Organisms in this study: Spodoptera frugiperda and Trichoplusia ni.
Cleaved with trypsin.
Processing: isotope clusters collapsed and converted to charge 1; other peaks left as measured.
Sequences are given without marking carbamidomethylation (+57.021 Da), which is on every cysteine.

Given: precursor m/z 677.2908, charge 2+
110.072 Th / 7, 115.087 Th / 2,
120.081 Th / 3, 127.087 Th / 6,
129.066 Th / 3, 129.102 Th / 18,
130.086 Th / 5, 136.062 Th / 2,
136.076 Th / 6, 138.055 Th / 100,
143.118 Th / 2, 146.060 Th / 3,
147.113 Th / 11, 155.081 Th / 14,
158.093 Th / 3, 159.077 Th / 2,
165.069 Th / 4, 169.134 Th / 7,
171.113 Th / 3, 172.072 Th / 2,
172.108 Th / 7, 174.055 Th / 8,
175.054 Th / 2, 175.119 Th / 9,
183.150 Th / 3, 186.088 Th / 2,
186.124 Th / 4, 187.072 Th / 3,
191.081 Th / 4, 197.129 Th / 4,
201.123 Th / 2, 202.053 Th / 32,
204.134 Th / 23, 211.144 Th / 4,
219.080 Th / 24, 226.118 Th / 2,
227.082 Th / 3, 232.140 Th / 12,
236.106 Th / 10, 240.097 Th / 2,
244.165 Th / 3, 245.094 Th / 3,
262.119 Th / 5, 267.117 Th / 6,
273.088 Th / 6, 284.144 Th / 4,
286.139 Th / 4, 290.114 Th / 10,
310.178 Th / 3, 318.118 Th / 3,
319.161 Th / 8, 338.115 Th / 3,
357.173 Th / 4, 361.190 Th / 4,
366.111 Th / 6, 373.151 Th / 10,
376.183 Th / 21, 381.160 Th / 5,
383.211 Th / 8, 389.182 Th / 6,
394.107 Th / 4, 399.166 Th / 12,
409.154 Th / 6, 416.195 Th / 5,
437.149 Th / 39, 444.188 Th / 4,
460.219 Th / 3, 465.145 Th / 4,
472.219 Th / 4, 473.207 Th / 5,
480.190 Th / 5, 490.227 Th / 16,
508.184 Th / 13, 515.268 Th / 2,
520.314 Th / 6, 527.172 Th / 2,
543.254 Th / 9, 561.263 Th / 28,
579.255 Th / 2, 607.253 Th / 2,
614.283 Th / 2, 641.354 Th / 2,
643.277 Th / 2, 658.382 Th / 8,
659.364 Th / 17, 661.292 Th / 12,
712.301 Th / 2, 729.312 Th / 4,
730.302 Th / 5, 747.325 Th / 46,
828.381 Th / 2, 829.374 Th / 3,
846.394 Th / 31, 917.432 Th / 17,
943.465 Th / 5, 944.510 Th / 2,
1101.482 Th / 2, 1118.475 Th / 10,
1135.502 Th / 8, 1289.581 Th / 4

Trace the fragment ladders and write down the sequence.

Given a precursor m/z of 677.2908 and a charge of 2+, the neutral mass equals 1352.567 Da.

We read the y series from the C-terminus, starting from water plus a proton (19.018):
y1 147.113: +128.095 = K
y2 204.134: +57.021 = G
y3 319.161: +115.027 = D
y4 376.183: +57.022 = G
y5 490.227: +114.044 = N
y6 561.263: +71.036 = A
y? 747.325: +186.062 = tentatively W, or A + D, or E + G, order unknown
y? 846.394: +99.069 = V
y? 917.432: +71.038 = A
y? 1135.502: +218.070 = tentatively A + M(+15.99), or M + S, order unknown
Gap between the last y ion and the whole peptide (MH+): 218.07 = tentatively A + M(+15.99), or M + S, order unknown

Beginning at a proton (1.007), read the b ions from the N-terminus:
b2 219.080: +218.073 = tentatively A + M(+15.99), or M + S, order unknown
b? 437.149: +218.069 = tentatively A + M(+15.99), or M + S, order unknown
b? 508.184: +71.035 = A
b? 607.253: +99.069 = V

Together the steps give [218.073 Da][218.069 Da]AV[186.062 Da]ANGDGK, with each open stretch written as its mass.

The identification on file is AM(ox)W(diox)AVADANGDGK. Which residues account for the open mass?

218.073 = AM(ox) (calculated 218.073)
218.069 = W(diox) (calculated 218.069)
186.062 = AD (calculated 186.064)
The peptide's calculated mass is 1352.567 Da.

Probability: 90%
Identified fragments:
y1-18	129.10
y1-17	130.09
int. AV-28	143.12
y1	147.11
b2-64	155.08
int. AN-28	158.09
int. AD-28	159.08
int. AV	171.11
int. NG	172.07
int. AN	186.09
y2-18	186.12
int. AD	187.07
y2	204.13
b2	219.08
int. W(diox)A-28	262.12
int. VAD	286.14
int. W(diox)A	290.11
y3	319.16
int. M(ox)W(diox)-28	338.12
int. M(ox)W(diox)	366.11
b3-64	373.15
y4	376.18
int. W(diox)AV	389.18
a3	409.15
b3	437.15
b4-64	444.19
int. W(diox)AVA	460.22
y5-18	472.22
a4	480.19
y5	490.23
b4	508.18
y6-18	543.25
y6	561.26
b5	607.25
y8-18	729.31
y8-17	730.30
y8	747.33
y9-18	828.38
y9-17	829.37
y9	846.39
y10	917.43
y11-17	1118.48
y11	1135.50